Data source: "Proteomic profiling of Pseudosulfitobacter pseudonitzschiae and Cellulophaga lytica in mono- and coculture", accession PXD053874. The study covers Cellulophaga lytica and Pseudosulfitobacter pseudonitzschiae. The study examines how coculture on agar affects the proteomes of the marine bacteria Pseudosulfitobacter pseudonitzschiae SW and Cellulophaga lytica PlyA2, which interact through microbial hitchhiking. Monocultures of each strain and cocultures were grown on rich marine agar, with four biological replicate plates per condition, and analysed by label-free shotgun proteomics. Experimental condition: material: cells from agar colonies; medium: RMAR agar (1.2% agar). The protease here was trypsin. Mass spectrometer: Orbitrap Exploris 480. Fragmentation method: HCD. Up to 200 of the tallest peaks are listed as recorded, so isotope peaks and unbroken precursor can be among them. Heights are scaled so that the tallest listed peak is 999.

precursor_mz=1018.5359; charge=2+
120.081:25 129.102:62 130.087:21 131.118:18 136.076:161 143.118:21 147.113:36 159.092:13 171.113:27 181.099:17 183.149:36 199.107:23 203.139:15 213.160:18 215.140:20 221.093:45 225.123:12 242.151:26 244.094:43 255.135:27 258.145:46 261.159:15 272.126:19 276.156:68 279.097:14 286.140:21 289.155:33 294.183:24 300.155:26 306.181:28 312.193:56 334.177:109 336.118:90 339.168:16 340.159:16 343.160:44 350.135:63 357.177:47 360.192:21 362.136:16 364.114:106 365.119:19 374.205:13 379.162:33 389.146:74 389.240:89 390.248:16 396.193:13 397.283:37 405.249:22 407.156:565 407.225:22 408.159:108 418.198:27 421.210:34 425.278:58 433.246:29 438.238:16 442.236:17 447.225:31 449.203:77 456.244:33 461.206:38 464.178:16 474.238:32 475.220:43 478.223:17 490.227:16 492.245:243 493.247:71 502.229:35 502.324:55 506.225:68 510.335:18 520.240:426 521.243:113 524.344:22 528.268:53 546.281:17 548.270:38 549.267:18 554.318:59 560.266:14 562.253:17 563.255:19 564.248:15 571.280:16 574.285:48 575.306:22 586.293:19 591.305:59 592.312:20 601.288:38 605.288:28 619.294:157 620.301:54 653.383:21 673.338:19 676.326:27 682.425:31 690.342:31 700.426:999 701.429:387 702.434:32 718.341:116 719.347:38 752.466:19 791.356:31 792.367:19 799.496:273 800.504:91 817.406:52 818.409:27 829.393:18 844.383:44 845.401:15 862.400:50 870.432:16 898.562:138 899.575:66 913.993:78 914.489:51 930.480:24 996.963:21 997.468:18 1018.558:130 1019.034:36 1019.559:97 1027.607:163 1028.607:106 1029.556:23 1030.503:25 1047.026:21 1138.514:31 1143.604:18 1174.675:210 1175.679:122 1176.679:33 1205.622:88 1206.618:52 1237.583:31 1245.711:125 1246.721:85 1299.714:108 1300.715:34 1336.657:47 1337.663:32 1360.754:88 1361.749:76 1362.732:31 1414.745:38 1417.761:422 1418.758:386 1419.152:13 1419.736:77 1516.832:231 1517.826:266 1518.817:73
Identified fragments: 147.11: y1 +K | 276.16: y2 +E | 389.24: y3 +I | 502.32: y4 +L | 700.43: y6 +PT | 799.50: y7 +V | 898.56: y8 +V | 1027.61: y9 +E | 1174.68: y10 +F | 1245.71: y11 +A | 1360.75: y12 +D | 1417.76: y13 +G | 1516.83: y14 +V | 350.14: b3 +ADY | 407.16: b4 +G | 520.24: b5 +I | 676.33: b7 +VG | 791.36: b8 +D | 862.40: b9 +A | 1138.51: b11 +FE | 1237.58: b12 +V | 1336.66: b13 +V | 129.10: y1-H2O | 130.09: y1-NH3 | 258.15: y2-H2O | 389.15: b4-H2O | 502.23: b5-H2O | 844.38: b9-H2O | 379.16: a4 | 492.25: a5 | 143.12: int(GI-CO) | 171.11: int(GI) | 181.10: int(PT-H2O) | 199.11: int(PT) | 213.16: int(IV) | 215.14: int(TL) | 221.09: int(YG) | 244.09: int(GDA) | 272.13: int(VGD) | 279.10: int(DY) | 294.18: int(PTL-H2O) | 312.19: int(PTL) | 334.18: int(YGI) | 336.12: int(DYG) | 343.16: int(VGDA) | 425.28: int(PTLI) | 433.25: int(YGIV) | 447.23: int(AFEV) | 449.20: int(DYGI) | 554.32: int(PTLIE) | 120.08: Imm-F | 136.08: Imm-Y | 408.16: b4 M+1 | 493.25: a5 M+1 | 521.24: b5 M+1 | 701.43: y6 M+1 | 702.43: y6 M+2 | 800.50: y7 M+1 | 1028.61: y9 M+1 | 1175.68: y10 M+1 | 1176.68: y10 M+2 | 1246.72: y11 M+1 | 1337.66: b13 M+1 | 1361.75: y12 M+1 | 1418.76: y13 M+1 | 1517.83: y14 M+1 | 1518.82: y14 M+2
Candidates:
- ADYGIVGDAFEVVPTLIEK, 99%
Formula: C94H146N20O30 | Calculated mass: 2035.0514 Da | Share of listed intensity explained: 71% | Backbone bonds with an ion: 15 of 18 | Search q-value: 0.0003 | From protein: Electron transfer flavoprotein alpha subunit (Celly_1954, F0RD75) | Location: 295-313 | Neutral mass: 2035.057 Da | Termini: one end was not made by the enzyme | Residues whose order the peaks leave open: A1-Y3, P14-T15